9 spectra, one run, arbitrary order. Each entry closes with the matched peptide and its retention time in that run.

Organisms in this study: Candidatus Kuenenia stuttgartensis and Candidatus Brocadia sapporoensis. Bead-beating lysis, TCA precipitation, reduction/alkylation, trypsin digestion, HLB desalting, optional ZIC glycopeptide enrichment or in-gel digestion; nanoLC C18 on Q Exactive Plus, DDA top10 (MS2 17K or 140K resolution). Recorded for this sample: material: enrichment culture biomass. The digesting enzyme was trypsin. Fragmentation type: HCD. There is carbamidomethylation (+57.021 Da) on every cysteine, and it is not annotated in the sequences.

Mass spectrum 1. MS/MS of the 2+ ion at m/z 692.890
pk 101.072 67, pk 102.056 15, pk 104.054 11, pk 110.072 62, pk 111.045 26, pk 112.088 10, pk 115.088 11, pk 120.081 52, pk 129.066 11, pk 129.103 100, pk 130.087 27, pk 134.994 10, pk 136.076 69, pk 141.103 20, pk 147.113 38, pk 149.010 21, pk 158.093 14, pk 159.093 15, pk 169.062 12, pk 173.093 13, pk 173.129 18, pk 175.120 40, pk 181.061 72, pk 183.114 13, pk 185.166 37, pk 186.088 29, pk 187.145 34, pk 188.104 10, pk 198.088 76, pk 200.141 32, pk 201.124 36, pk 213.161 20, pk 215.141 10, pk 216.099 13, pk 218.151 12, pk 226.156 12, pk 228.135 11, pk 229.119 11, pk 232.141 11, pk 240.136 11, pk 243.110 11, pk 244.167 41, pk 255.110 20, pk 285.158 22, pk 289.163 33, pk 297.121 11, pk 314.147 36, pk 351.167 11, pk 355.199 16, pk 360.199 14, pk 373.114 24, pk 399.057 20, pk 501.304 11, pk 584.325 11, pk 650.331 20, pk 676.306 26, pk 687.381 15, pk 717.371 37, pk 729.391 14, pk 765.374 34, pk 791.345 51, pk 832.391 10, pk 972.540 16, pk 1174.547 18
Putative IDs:
  ANQVTALWKEPK [good, 90%]
Matched peaks: 147.113 (y1), 244.167 (y2), 501.304 (y4), 687.381 (y5), 186.088 (b2), 314.147 (b3), 129.103 (y1-H2O), 130.087 (y1-NH3), 226.156 (y2-H2O), 355.199 (y3-H2O), 169.062 (b2-NH3), 297.121 (b3-NH3), 158.093 (a2), 101.072 (Imm-Q), 102.056 (Imm-E), 159.093 (Imm-W)
RT (min): 44.2

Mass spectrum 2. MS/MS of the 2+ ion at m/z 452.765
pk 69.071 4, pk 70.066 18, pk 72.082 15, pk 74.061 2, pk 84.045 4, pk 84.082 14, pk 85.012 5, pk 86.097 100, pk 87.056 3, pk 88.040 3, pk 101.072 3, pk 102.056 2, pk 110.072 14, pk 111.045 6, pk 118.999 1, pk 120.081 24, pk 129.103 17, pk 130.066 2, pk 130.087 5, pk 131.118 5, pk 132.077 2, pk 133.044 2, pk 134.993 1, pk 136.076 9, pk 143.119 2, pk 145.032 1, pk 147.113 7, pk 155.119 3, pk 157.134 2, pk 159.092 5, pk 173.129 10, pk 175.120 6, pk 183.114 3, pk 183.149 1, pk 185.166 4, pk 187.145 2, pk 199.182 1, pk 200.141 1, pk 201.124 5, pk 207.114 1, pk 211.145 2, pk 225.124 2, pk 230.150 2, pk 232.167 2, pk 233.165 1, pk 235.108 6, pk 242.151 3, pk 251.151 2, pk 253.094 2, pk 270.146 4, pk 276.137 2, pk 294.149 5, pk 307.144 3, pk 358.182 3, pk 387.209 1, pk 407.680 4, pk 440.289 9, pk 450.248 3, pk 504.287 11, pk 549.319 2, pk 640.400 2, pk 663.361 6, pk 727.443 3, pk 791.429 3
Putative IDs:
  ISSLPLM(ox)K [firm, 99%]
Matched peaks: 147.113 (y1), 294.149 (y2), 504.287 (y4), 791.429 (y7), 201.124 (b2), 129.103 (y1-H2O), 130.087 (y1-NH3), 230.150 (y2-CH4SO), 276.137 (y2-H2O), 440.289 (y4-CH4SO), 640.400 (y6-CH4SO), 727.443 (y7-CH4SO), 183.114 (b2-H2O), 270.146 (b3-H2O), 173.129 (a2), 183.149 (internal LP-CO), 211.145 (internal LP), 358.182 (internal PLM(ox)), 70.066 (Imm-P), 84.082 (Imm-K-NH3), 86.097 (Imm-L/I)
RT (min): 34.2

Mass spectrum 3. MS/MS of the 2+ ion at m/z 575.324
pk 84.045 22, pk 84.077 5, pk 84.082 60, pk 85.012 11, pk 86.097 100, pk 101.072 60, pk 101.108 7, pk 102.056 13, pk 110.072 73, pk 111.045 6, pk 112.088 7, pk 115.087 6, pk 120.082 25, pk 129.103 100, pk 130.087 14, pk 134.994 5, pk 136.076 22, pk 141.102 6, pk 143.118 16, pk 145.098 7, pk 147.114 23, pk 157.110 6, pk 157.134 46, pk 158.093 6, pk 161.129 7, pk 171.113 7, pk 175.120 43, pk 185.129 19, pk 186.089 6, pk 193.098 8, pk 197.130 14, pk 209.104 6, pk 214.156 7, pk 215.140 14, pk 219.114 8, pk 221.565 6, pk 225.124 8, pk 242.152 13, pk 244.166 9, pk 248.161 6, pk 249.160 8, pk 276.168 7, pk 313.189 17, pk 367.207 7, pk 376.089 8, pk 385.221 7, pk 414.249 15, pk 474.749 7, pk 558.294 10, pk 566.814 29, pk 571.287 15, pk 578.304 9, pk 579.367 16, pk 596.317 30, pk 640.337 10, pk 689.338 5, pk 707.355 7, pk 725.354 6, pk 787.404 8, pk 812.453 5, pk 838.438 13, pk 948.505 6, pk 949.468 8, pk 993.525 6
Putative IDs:
  RLEGDKLYR [good, 95%]
Matched peaks: 175.120 (y1), 579.367 (y4), 993.525 (y8), 571.287 (b5), 812.453 (b7), 157.110 (y1-H2O), 158.093 (y1-NH3), 367.207 (y6-H2O++), 566.814 (p-NH3++), 84.045 (Imm-E-H2O), 84.082 (Imm-K-NH3), 86.097 (Imm-L/I), 101.108 (Imm-K), 102.056 (Imm-E), 112.088 (Imm-R-NH3), 136.076 (Imm-Y)
RT (min): 16.2

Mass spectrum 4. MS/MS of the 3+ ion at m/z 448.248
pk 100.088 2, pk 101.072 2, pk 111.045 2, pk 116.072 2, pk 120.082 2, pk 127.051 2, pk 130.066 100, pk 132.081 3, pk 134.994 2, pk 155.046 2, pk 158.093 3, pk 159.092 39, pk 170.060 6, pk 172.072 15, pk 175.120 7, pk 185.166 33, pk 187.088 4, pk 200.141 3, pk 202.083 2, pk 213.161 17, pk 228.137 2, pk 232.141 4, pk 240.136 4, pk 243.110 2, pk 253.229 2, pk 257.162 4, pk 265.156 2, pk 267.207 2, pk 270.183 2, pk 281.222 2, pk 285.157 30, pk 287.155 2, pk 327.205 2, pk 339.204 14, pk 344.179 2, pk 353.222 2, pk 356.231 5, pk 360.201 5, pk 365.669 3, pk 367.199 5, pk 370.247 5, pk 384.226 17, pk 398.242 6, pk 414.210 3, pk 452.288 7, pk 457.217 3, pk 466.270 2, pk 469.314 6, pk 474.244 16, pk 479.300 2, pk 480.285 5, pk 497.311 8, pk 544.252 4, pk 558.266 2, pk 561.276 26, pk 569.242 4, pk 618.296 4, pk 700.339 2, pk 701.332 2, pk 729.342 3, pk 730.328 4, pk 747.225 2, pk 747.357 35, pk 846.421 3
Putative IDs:
  VIGNLVWSNQGR [firm, 99%]
Matched peaks: 175.120 (y1), 232.141 (y2), 360.201 (y3), 474.244 (y4), 561.276 (y5), 747.357 (y6), 846.421 (y7), 213.161 (b2), 270.183 (b3), 384.226 (b4), 497.311 (b5), 158.093 (y1-NH3), 457.217 (y4-NH3), 544.252 (y5-NH3), 729.342 (y6-H2O), 730.328 (y6-NH3), 365.669 (y6-NH3++), 367.199 (b4-NH3), 479.300 (b5-H2O), 480.285 (b5-NH3), 185.166 (a2), 356.231 (a4), 469.314 (a5), 172.072 (internal GN), 200.141 (internal NL-CO), 202.083 (internal SN), 228.137 (internal NL), 243.110 (internal NQ), 285.157 (internal IGN), 327.205 (internal NLV), 398.242 (internal IGNL), 101.072 (Imm-Q), 159.092 (Imm-W)
RT (min): 60.1

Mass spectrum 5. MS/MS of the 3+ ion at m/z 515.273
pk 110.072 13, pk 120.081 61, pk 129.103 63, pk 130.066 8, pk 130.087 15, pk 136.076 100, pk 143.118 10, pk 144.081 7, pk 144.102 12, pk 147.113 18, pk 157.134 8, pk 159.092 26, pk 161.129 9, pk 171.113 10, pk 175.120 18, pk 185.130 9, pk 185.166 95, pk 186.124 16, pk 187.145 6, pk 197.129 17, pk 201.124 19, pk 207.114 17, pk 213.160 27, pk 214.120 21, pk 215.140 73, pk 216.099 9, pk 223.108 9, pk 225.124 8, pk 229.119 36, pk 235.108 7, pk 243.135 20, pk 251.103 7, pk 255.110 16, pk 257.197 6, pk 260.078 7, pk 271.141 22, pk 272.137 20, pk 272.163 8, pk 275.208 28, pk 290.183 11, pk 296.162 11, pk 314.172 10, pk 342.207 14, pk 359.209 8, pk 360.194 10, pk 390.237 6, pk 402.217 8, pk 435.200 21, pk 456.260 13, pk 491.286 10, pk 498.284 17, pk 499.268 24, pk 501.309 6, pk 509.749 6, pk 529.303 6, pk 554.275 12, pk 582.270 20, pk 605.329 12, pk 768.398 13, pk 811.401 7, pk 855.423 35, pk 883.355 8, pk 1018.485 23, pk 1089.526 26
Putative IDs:
  IVEIAYSYNTDKK [firm, 99%]
Matched peaks: 147.113 (y1), 275.208 (y2), 390.237 (y3), 491.286 (y4), 605.329 (y5), 768.398 (y6), 855.423 (y7), 1018.485 (y8), 509.749 (y8++), 1089.526 (y9), 213.160 (b2), 342.207 (b3), 129.103 (y1-H2O), 130.087 (y1-NH3), 257.197 (y2-H2O), 185.166 (a2), 296.162 (internal EIA-H2O), 314.172 (internal EIA), 136.076 (Imm-Y)
RT (min): 43.5

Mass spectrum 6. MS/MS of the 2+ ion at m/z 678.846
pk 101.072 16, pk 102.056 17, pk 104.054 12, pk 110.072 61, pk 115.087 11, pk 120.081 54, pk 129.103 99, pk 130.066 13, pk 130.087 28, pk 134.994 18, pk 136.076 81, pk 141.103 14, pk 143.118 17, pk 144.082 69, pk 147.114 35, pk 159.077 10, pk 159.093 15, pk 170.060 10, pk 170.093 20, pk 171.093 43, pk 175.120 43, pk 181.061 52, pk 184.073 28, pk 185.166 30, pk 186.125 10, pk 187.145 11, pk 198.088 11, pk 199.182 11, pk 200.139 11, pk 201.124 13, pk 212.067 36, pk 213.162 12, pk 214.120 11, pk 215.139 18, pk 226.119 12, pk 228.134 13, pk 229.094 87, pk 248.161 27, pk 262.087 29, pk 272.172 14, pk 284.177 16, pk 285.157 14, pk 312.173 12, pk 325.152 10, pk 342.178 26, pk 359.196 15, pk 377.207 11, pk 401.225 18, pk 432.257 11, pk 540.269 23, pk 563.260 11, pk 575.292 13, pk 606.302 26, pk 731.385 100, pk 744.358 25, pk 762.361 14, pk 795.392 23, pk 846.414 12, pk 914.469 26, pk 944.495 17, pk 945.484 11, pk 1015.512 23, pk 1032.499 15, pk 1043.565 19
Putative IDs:
  NNLTGLGFYETK [firm, 99%]
Matched peaks: 147.114 (y1), 248.161 (y2), 377.207 (y3), 540.269 (y4), 744.358 (y6), 914.469 (y8), 1015.512 (y9), 229.094 (b2), 342.178 (b3), 129.103 (y1-H2O), 130.087 (y1-NH3), 359.196 (y3-H2O), 212.067 (b2-NH3), 325.152 (b3-NH3), 228.134 (internal GLG), 102.056 (Imm-E), 120.081 (Imm-F), 136.076 (Imm-Y)
RT (min): 64.1

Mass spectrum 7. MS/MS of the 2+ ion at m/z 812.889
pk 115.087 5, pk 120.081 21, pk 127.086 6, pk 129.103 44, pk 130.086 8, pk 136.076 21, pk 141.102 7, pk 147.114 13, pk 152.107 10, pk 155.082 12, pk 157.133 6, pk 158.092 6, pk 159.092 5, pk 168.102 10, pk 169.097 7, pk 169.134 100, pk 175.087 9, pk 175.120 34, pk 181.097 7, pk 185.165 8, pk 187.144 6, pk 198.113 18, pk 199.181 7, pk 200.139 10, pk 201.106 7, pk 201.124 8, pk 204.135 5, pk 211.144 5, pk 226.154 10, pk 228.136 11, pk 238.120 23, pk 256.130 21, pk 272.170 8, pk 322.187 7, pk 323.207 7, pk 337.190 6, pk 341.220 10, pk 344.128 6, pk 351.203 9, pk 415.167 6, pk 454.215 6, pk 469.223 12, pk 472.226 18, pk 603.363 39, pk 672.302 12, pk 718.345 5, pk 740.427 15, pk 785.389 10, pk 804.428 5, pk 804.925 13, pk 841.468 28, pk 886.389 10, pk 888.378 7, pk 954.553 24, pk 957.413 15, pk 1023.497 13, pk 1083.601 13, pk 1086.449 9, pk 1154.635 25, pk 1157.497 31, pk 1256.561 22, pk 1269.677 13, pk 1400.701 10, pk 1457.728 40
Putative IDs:
  GPTIVAEASNTDMYR [firm, 99%]
Matched peaks: 175.120 (y1), 469.223 (y3), 957.413 (y8), 1086.449 (y9), 1157.497 (y10), 1256.561 (y11), 155.082 (b2), 256.130 (b3), 158.092 (y1-NH3), 238.120 (b3-H2O), 351.203 (b4-H2O), 127.086 (a2), 228.136 (a3), 136.076 (Imm-Y)
RT (min): 57.9

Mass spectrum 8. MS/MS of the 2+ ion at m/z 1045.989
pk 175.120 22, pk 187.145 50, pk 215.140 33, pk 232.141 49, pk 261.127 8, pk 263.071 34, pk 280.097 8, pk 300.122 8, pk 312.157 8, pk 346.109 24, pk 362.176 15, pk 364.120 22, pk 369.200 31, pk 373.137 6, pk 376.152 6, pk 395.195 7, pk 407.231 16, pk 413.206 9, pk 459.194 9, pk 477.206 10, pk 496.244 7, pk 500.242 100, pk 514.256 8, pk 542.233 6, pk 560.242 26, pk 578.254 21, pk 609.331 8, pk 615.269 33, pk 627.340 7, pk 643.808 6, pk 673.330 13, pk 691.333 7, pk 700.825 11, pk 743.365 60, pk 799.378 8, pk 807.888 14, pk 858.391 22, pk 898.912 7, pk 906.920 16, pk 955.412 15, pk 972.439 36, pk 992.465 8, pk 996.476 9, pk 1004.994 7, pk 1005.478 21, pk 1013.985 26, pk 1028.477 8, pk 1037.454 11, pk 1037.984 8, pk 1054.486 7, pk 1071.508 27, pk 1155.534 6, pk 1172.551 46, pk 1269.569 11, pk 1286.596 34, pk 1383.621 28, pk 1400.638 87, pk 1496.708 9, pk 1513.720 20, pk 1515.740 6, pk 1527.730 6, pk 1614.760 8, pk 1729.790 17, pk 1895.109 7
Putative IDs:
  TLM(ox)DTINNTVNDKDMHGR [firm, 99%]
Matched peaks: 175.120 (y1), 232.141 (y2), 369.200 (y3), 500.242 (y4), 615.269 (y5), 743.365 (y6), 858.391 (y7), 972.439 (y8), 1071.508 (y9), 1172.551 (y10), 1286.596 (y11), 643.808 (y11++), 1400.638 (y12), 700.825 (y12++), 1513.720 (y13), 1614.760 (y14), 807.888 (y14++), 1729.790 (y15), 215.140 (b2), 362.176 (b3), 477.206 (b4), 578.254 (b5), 691.333 (b6), 955.412 (y8-NH3), 1054.486 (y9-NH3), 1155.534 (y10-NH3), 1269.569 (y11-NH3), 1383.621 (y12-NH3), 1496.708 (y13-NH3), 799.378 (y14-NH3++), 413.206 (b4-CH4SO), 459.194 (b4-H2O), 514.256 (b5-CH4SO), 560.242 (b5-H2O), 627.340 (b6-CH4SO), 673.330 (b6-H2O), 1527.730 (b14-CH4SO), 187.145 (a2), 1013.985 (p-CH4SO++), 261.127 (internal LM(ox)), 263.071 (internal M(ox)D), 346.109 (internal M(ox)DT-H2O), 364.120 (internal M(ox)DT), 376.152 (internal LM(ox)D)
RT (min): 49.4

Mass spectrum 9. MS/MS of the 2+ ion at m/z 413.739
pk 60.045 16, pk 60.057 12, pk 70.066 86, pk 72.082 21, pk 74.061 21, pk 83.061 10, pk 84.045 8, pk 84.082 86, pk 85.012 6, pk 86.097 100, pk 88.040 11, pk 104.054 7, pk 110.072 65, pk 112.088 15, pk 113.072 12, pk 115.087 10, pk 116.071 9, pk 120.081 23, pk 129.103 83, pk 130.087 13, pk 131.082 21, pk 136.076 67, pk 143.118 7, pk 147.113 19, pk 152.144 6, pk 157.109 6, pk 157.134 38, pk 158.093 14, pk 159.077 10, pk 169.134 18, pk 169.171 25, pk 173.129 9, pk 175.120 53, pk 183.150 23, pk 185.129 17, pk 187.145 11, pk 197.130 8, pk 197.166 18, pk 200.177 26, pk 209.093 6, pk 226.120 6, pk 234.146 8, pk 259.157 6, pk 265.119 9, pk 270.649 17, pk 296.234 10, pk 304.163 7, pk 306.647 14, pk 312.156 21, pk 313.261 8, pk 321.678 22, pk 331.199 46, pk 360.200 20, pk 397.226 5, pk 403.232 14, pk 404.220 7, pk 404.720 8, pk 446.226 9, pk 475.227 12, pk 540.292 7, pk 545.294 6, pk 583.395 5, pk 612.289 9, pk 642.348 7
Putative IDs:
  LAPVDPSK [firm, 99%]
Matched peaks: 147.113 (y1), 234.146 (y2), 331.199 (y3), 446.226 (y4), 545.294 (y5), 642.348 (y6), 321.678 (y6++), 185.129 (b2), 129.103 (y1-H2O), 130.087 (y1-NH3), 157.134 (a2), 312.156 (internal PVD), 60.045 (Imm-S), 70.066 (Imm-P), 72.082 (Imm-V), 84.082 (Imm-K-NH3), 86.097 (Imm-L/I), 88.040 (Imm-D)
RT (min): 17.1